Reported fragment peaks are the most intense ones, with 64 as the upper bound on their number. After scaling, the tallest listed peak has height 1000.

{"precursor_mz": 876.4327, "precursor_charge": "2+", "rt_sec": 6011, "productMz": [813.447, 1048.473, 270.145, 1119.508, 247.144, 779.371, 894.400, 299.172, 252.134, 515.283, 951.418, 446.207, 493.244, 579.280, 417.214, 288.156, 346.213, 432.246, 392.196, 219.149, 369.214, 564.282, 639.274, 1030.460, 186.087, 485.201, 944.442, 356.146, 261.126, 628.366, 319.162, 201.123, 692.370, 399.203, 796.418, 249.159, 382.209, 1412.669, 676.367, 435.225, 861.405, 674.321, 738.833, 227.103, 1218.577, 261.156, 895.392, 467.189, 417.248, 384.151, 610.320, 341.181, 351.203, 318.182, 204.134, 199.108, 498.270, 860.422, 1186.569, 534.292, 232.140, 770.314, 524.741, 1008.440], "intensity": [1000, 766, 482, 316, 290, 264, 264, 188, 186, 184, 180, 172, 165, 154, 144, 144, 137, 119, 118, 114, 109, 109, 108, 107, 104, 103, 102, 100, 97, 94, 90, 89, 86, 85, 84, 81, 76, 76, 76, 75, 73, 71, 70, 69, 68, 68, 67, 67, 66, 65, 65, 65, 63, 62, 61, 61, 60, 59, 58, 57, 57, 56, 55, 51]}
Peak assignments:
| m/z | ion |
|---|---|
| 1048.473 | y12 |
| 270.145 | b3-H2O |
| 1119.508 | y13 |
| 779.371 | y9 |
| 894.400 | y10 |
| 951.418 | y11 |
| 493.244 | y5 |
| 288.156 | b3 |
| 346.213 | internal VFV |
| 392.196 | y4 |
| 369.214 | b4-H2O |
| 564.282 | y6 |
| 1030.460 | y12-H2O |
| 485.201 | internal PGN(+0.98)GGT |
| 435.225 | internal STVF |
| 674.321 | y15-H2O^2 |
| 1218.577 | y14 |
| 261.156 | y3 |
| 417.248 | internal VFVA |
| 384.151 | internal PGN(+0.98)GG |
| 318.182 | internal FVA |
| 204.134 | y2 |
| 534.292 | b5 |
| 524.741 | y12^2 |
Top hit: VSTVFVAPGN(+0.98)GGTATMGGK (very high)
Elemental formula: C75H122N20O26S | Calculated monoisotopic mass: 1750.8560 Da | Intensity explained: 45% | Protein match: Phosphoribosylamine--glycine ligase (purD, Q8KBV8) | Residues: 25-43 | Organism: Chlorobaculum tepidum

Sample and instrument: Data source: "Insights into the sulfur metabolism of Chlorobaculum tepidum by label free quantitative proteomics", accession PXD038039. The material is from Chlorobaculum tepidum TLS. The peptides come from proteins digested with trypsin. Spectra were acquired by HCD fragmentation.